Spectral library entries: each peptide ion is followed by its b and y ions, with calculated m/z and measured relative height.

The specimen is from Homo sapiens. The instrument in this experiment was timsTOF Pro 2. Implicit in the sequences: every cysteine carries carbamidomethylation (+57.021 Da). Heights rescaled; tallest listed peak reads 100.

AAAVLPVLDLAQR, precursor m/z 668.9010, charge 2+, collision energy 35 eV
```text
313.187 -- 100 = b4
1024.615 -- 84 = y9
911.531 -- 81 = y8
715.410 -- 76 = y6
850.503 -- 72 = b9
487.299 -- 70 = y4
426.271 -- 60 = b5
1123.683 -- 59 = y10
814.478 -- 48 = y7
```

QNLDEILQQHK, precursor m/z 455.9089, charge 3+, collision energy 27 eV
```text
540.289 -- 100 = y4
383.732 -- 62 = y6 2+
327.190 -- 57 = y5 2+
448.253 -- 57 = y7 2+
505.767 -- 52 = y8 2+
653.373 -- 51 = y5
412.230 -- 38 = y3
766.457 -- 37 = y6
471.220 -- 33 = b4
600.262 -- 32 = b5
562.309 -- 27 = y9 2+
284.172 -- 27 = y2
619.330 -- 26 = y10 2+
1010.527 -- 22 = y8
895.500 -- 22 = y7
```

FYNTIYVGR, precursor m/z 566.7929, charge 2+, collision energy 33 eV
```text
607.356 -- 100 = y5
822.447 -- 100 = y7
708.404 -- 89 = y6
494.272 -- 79 = y4
985.510 -- 52 = y8
311.139 -- 38 = b2
425.182 -- 37 = b3
331.209 -- 34 = y3
639.314 -- 28 = b5
526.230 -- 27 = b4
802.377 -- 15 = b6
```

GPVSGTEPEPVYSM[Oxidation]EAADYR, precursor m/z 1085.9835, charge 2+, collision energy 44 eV
```text
338.182 -- 100 = y2
254.150 -- 87 = b3
341.182 -- 60 = b4
854.389 -- 58 = b9
1213.573 -- 51 = b12
871.361 -- 43 = y7
628.294 -- 42 = b7
398.203 -- 41 = b5
499.251 -- 37 = b6
1543.673 -- 36 = y13
1121.457 -- 34 = y9
453.209 -- 32 = y3
725.346 -- 10 = b8
```

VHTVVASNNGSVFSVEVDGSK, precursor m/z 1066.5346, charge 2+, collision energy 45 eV
```text
1066.542 -- 100 = y10
1066.528 -- 96 = b11
1312.664 -- 49 = b13
694.388 -- 41 = b7
536.319 -- 27 = b5
505.262 -- 22 = y5
634.304 -- 21 = y6
437.251 -- 19 = b4
733.373 -- 19 = y7
607.356 -- 11 = b6
338.182 -- 9 = b3
```

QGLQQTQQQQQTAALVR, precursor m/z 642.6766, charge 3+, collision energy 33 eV
```text
443.759 -- 100 = y8 2+
758.452 -- 66 = y7
630.393 -- 63 = y6
1014.569 -- 56 = y9
555.289 -- 56 = b5
886.510 -- 53 = y8
912.453 -- 29 = b8
```

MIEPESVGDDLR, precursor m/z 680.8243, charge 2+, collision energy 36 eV
```text
288.203 -- 100 = y2
575.278 -- 96 = y5
674.347 -- 65 = y6
761.379 -- 54 = y7
890.421 -- 52 = y8
374.174 -- 48 = b3
987.474 -- 46 = y9
1116.517 -- 34 = y10
```

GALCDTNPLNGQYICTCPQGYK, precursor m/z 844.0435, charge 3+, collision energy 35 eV
```text
376.673 -- 100 = y6 2+
563.755 -- 98 = y9 2+
507.213 -- 98 = y8 2+
1113.499 -- 94 = b11
367.198 -- 87 = y3
853.387 -- 80 = y7
592.309 -- 79 = y5
732.298 -- 79 = b7
1241.558 -- 76 = b12
1056.478 -- 73 = b10
737.826 -- 70 = y12 2+
794.848 -- 61 = y13 2+
1013.418 -- 58 = y8
1289.565 -- 58 = y10
1404.621 -- 58 = b13
517.208 -- 57 = b5
752.340 -- 52 = y6
618.255 -- 48 = b6
942.435 -- 45 = b9
899.916 -- 42 = y15 2+
829.351 -- 40 = b8
1126.502 -- 29 = y9
1474.645 -- 20 = y12
402.181 -- 6 = b4
1237.051 -- 6 = y21 2+
```

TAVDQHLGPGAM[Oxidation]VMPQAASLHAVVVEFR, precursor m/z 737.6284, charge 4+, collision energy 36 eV
```text
649.864 -- 100 = y12 2+
819.472 -- 80 = y7
762.420 -- 76 = y14 2+
550.298 -- 72 = y4
765.389 -- 72 = b7
822.410 -- 52 = b8
652.305 -- 52 = b6
748.435 -- 47 = y6
```

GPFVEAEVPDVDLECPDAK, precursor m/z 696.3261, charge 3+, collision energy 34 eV
```text
590.260 -- 100 = y5
430.230 -- 78 = y4
401.218 -- 63 = b4
719.303 -- 54 = y6
629.785 -- 50 = y11 2+
832.387 -- 44 = y7
730.341 -- 42 = b7
679.319 -- 41 = y12 2+
601.298 -- 32 = b6
530.261 -- 32 = b5
1046.482 -- 30 = y9
1140.557 -- 30 = b11
829.409 -- 30 = b8
1041.489 -- 27 = b10
1161.509 -- 23 = y10
947.414 -- 23 = y8
1258.562 -- 21 = y11
```

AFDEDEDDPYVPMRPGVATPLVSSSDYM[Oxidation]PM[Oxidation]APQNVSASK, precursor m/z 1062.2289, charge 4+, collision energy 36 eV
```text
646.802 -- 100 = y12 2+
573.285 -- 79 = y11 2+
1551.173 -- 62 = b28 2+
234.145 -- 61 = y2
1477.656 -- 52 = b27 2+
830.437 -- 48 = y8
1048.509 -- 46 = y10
1145.562 -- 45 = y11
822.279 -- 44 = b7
1251.578 -- 31 = b23 2+
1296.490 -- 29 = b11
392.214 -- 25 = y4
```

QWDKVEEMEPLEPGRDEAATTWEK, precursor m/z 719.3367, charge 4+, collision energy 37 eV
```text
523.734 -- 100 = b8 2+
315.145 -- 85 = b2
462.235 -- 81 = y3
980.459 -- 77 = y17 2+
680.828 -- 77 = y12 2+
914.939 -- 74 = y16 2+
801.892 -- 67 = y14 2+
1046.461 -- 62 = b8
664.330 -- 52 = y5
1175.504 -- 49 = b9
468.227 -- 45 = y8 2+
657.336 -- 44 = b5
850.418 -- 41 = y15 2+
735.367 -- 40 = y6
430.172 -- 35 = b3
```

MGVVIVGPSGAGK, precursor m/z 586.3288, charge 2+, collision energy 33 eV
```text
785.452 -- 100 = y9
573.299 -- 97 = y7
288.138 -- 81 = b3
672.367 -- 62 = y8
419.225 -- 57 = y5
387.206 -- 50 = b4
500.290 -- 43 = b5
516.278 -- 40 = y6
1040.610 -- 38 = y12
884.520 -- 29 = y10
968.523 -- 28 = b11
```